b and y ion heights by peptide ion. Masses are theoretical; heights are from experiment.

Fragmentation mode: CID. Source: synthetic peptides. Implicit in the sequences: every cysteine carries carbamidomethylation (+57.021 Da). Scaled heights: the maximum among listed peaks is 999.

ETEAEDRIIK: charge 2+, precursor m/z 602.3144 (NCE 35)
[529.382,999] = y4
[1057.516,829] = b9
[537.793,679] = y9(2+)
[944.432,450] = b8
[844.489,430] = y7
[644.409,380] = y5
[773.452,270] = y6
[675.247,220] = b6
[973.531,190] = y8
[260.197,170] = y2
[487.269,170] = y8(2+)
[422.748,150] = y7(2+)
[831.348,130] = b7
[373.281,60] = y3
[360.140,50] = b3
[560.220,50] = b5
[231.098,40] = b2
[472.720,40] = b8(2+)
[322.708,30] = y5(2+)
[431.177,30] = b4
[387.229,20] = y6(2+)
[416.178,20] = b7(2+)
[1074.579,20] = y9

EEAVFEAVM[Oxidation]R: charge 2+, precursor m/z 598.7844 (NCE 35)
[768.371,999] = y6
[621.302,320] = y5
[492.260,280] = y4
[421.223,150] = y3
[1067.519,120] = y9
[322.154,110] = y2
[429.198,100] = b4
[576.266,100] = b5
[938.476,100] = y8
[867.439,90] = y7
[330.130,60] = b3
[259.092,40] = b2
[469.742,40] = y8(2+)
[705.309,40] = b6
[776.346,40] = b7
[384.689,30] = y6(2+)
[434.223,30] = y7(2+)
[534.263,30] = y9(2+)
[875.415,30] = b8
[1022.450,20] = b9
[175.119,10] = y1

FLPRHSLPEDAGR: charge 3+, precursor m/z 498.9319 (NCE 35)
[617.818,999] = y11(2+)
[322.654,450] = y6(2+)
[644.300,440] = y6
[426.248,400] = b7(2+)
[851.489,180] = b7
[261.160,90] = b2
[418.204,80] = y4
[369.706,70] = b6(2+)
[303.178,60] = y3
[596.809,60] = b10(2+)
[491.241,50] = y9(2+)
[547.247,40] = y5
[539.296,30] = b9(2+)
[379.196,20] = y7(2+)
[474.774,20] = b8(2+)
[651.373,20] = b5
[738.405,20] = b6
[326.190,10] = b5(2+)
[674.360,10] = y12(2+)
[757.384,10] = y7

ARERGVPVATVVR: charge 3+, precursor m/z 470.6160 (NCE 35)
[545.341,999] = y5
[618.365,949] = b12(2+)
[568.830,909] = b11(2+)
[741.462,440] = y7
[527.330,430] = y10(2+)
[449.279,390] = y9(2+)
[519.296,380] = b10(2+)
[371.235,340] = y7(2+)
[591.851,330] = y11(2+)
[175.119,270] = y1
[433.254,260] = b8(2+)
[257.148,210] = b4(2+)
[644.409,210] = y6
[285.659,190] = b5(2+)
[335.193,180] = b6(2+)
[373.256,140] = y3
[357.188,110] = b3
[383.720,110] = b7(2+)
[228.146,80] = b2
[669.379,80] = b6
[274.187,70] = y2
[897.552,70] = y9
[474.303,60] = y4
[570.311,50] = b5
[187.132,40] = y3(2+)
[840.530,40] = y8
[420.769,30] = y8(2+)
[513.289,30] = b4
[322.708,20] = y6(2+)
[273.174,10] = y5(2+)